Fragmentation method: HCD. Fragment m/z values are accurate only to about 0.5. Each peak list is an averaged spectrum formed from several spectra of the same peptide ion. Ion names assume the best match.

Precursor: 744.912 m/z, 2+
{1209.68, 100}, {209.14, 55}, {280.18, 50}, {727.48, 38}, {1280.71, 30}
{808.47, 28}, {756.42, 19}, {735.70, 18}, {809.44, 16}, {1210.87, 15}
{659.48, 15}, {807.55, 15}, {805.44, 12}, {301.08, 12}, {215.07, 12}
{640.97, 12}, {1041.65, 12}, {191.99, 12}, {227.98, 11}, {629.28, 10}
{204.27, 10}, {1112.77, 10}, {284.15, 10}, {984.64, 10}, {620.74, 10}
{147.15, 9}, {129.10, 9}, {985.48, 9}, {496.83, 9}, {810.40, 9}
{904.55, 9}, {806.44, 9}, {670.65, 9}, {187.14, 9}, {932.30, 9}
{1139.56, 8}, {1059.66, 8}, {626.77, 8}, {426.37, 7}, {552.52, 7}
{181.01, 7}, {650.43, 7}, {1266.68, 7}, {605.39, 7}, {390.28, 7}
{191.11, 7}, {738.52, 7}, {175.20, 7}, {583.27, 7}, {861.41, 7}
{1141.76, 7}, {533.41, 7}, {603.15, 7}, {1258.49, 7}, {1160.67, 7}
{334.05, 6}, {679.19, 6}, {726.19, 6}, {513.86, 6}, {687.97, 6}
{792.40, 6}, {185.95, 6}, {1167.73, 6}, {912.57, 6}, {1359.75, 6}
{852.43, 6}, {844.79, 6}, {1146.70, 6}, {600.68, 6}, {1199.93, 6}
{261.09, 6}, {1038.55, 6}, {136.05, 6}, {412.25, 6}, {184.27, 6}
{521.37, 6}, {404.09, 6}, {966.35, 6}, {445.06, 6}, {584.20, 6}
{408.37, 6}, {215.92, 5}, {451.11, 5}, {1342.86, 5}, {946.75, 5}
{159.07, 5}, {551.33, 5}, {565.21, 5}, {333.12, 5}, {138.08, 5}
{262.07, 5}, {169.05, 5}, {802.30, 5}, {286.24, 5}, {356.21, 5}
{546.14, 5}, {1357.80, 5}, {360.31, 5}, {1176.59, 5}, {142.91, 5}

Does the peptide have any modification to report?
Negative.

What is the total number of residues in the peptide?
Peptide length = 15 residues.

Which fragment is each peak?
147.15 [y1], 659.48 [y6], 756.42 [y7], 984.64 [y9], 1112.77 [y11], 1209.68 [y12], 605.39 [y12²⁺], 1280.71 [y13], 640.97 [y13²⁺], 209.14 [b2], 280.18 [b3], 1342.86 [b14], 129.10 [y1-H2O], 738.52 [y7-H2O], 1038.55 [y10-NH3], 191.11 [b2-H2O], 1210.87 [y12+i]

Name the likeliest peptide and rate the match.
AHAPGAVEPLQSAIK - very strong, 99%

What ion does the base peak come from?
m/z 1209.68 is assigned as y12, that is, the last 12 residues (PGAVEPLQSAIK), charge 1+.

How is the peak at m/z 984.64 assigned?
m/z 984.64 represents y9, namely the last 9 residues (VEPLQSAIK), charge 1+.

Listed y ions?
y1, y6, y7, y9, y11, y12 and y13.